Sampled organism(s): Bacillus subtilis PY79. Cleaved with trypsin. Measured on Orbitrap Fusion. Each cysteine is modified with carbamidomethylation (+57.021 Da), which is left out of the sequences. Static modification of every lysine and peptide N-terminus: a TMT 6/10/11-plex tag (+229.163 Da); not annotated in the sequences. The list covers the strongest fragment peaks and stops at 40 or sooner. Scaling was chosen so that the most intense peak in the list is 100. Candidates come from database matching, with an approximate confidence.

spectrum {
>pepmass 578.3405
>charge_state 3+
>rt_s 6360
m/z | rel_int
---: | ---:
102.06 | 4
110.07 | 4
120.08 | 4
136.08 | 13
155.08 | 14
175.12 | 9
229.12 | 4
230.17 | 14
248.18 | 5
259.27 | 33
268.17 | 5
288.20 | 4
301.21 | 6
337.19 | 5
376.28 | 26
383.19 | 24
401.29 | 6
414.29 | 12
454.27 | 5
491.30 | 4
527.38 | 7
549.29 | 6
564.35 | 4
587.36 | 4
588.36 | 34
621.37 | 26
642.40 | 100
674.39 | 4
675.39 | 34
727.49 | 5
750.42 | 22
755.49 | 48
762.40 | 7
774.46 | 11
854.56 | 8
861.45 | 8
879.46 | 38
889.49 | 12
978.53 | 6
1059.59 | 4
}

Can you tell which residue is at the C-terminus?
Arginine (R)

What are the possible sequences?
AILDLVEEGYLIR - almost certain

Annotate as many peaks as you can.
175.12 [y1]; 288.20 [y2]; 401.29 [y3]; 564.35 [y4]; 621.37 [y5]; 750.42 [y6]; 879.46 [y7]; 978.53 [y8]; 301.21 [b1]; 414.29 [b2]; 527.38 [b3]; 642.40 [b4]; 755.49 [b5]; 854.56 [b6]; 861.45 [y7-H2O]; 727.49 [a5]; 229.12 [internal LD]; 102.06 [Imm-E]; 136.08 [Imm-Y]; 230.17 [intact tag]